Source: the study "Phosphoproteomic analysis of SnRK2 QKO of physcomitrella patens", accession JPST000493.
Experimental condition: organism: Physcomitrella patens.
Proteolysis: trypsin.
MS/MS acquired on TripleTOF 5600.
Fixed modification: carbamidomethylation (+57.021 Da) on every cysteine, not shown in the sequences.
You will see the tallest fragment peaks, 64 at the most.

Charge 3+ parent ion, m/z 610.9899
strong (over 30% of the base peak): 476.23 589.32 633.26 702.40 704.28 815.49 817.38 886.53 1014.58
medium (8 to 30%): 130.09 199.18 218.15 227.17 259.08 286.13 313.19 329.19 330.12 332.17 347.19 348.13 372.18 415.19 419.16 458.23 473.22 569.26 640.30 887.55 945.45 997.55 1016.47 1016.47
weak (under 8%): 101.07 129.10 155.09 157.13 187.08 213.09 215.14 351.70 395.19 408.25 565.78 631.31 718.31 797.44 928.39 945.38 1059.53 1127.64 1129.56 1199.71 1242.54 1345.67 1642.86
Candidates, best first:
1. ADVAEM[Oxidation]AIQALLIEEAK: 99%
PTMs: oxidation on M6
Matched intensity: 74%
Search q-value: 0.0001
Observed mass: 1829.948 Da
Peak labels:
| m/z | ion |
|---|---|
| 130.09 | y1-17 |
| 199.18 | int. LL-28 |
| 218.15 | y2 |
| 227.17 | int. LL |
| 313.19 | int. AIQ |
| 329.19 | y3-18 |
| 347.19 | y3 |
| 348.13 | int. AEM[Oxidation] |
| 351.70 | y6^2+ |
| 408.25 | y7^2+ |
| 419.16 | int. AEM[Oxidation]A |
| 458.23 | y4-18 |
| 476.23 | y4 |
| 569.26 | b6-64 |
| 589.32 | y5 |
| 633.26 | b6 |
| 640.30 | b7-64 |
| 702.40 | y6 |
| 704.28 | b7 |
| 815.49 | y7 |
| 817.38 | b8 |
| 886.53 | y8 |
| 945.45 | b9 |
| 997.55 | y9-17 |
| 1014.58 | y9 |
| 1016.47 | b10 |
| 1129.56 | b11 |